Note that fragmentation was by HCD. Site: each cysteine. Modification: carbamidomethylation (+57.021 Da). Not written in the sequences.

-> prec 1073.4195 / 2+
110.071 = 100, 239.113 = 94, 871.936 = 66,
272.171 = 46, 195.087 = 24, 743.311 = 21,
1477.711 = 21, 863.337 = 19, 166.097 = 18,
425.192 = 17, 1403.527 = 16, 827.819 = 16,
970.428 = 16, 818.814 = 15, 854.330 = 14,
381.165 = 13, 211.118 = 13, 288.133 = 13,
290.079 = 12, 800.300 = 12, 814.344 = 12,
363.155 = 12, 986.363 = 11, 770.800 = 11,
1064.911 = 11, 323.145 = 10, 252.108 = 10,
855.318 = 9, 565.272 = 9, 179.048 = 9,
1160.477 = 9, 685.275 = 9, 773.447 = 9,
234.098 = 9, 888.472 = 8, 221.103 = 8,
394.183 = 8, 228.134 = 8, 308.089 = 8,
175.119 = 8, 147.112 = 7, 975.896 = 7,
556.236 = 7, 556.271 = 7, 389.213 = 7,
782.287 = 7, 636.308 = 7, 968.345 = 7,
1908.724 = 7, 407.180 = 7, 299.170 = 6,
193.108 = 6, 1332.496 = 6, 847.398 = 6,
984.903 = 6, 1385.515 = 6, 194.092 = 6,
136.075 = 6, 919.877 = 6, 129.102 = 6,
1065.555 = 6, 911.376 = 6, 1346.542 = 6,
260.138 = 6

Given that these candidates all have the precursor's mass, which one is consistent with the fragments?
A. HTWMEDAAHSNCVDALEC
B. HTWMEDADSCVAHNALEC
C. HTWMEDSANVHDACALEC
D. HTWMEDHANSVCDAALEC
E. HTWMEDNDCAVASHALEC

HTWMEDADSCVAHNALEC, labeled B. Matched b and y ions per candidate: 11 for A, 18 for B, 11 for C, 11 for D and 11 for E.

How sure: very strong
Matched peaks: 110.071 [imm H] | 179.048 [y1] | 211.118 [a2] | 221.103 [b2-H2O] | 239.113 [b2] | 252.108 [int(HN)] | 260.138 [int(TW-CO)] | 288.133 [int(TW)] | 290.079 [y2-H2O] | 299.170 [int(NAL)] | 308.089 [y2] | 323.145 [int(AHN)] | 394.183 [int(AHNA)] | 407.180 [b3-H2O] | 425.192 [b3] | 556.236 [b4] | 685.275 [b5] | 743.311 [y6] | 770.800 [b13++] | 782.287 [b6-H2O] | 800.300 [b6] | 814.344 [y7] | 818.814 [b14-H2O++] | 827.819 [b14++] | 854.330 [b15-H2O++] | 863.337 [b15++] | 919.877 [b16++] | 968.345 [b8-H2O] | 975.896 [b17-NH3++] | 986.363 [b8] | 1064.911 [p-NH3++] | 1160.477 [y10] | 1332.496 [b11] | 1346.542 [y12] | 1385.515 [b12-H2O] | 1403.527 [b12]